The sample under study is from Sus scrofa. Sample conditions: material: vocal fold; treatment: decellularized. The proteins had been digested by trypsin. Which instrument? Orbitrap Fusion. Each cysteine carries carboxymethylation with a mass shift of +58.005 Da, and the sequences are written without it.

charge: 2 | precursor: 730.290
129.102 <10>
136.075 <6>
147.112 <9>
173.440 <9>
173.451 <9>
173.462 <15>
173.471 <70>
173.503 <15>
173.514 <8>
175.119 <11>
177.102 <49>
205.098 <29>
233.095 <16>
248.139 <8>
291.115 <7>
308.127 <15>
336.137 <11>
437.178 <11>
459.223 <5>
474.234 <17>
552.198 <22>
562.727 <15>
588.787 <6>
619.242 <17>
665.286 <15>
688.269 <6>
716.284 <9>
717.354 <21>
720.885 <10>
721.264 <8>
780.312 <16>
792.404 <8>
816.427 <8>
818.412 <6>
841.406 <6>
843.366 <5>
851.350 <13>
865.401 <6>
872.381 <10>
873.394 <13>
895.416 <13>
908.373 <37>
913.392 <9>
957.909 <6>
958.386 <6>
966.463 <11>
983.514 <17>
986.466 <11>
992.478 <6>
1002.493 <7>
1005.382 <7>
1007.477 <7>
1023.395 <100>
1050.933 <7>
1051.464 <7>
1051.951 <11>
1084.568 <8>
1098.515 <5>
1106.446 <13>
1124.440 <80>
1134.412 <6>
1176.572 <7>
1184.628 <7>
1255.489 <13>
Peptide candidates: {"GFMTN(deam)GADIDECK": 0.99}
Modifications: deamidation on N5
Formula: C59H90N14O25S2
Matched intensity: 52%
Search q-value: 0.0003
Observed mass: 1458.565 Da
Explained peaks: y(1)-H2O+ 129.102, y(1)+ 147.112, a(2)+ 177.102, b(2)+ 205.098, internal MT 233.095, y(2)+ 308.127, b(3)+ 336.137, b(4)+ 437.178, y(4)+ 552.198, y(10)++ 562.727, y(11)-H2O++ 619.242, y(5)+ 665.286, y(6)+ 780.312, y(7)+ 851.350, b(9)+ 908.373, b(10)-H2O+ 1005.382, b(10)+ 1023.395, y(10)-H2O+ 1106.446, y(10)+ 1124.440, y(11)+ 1255.489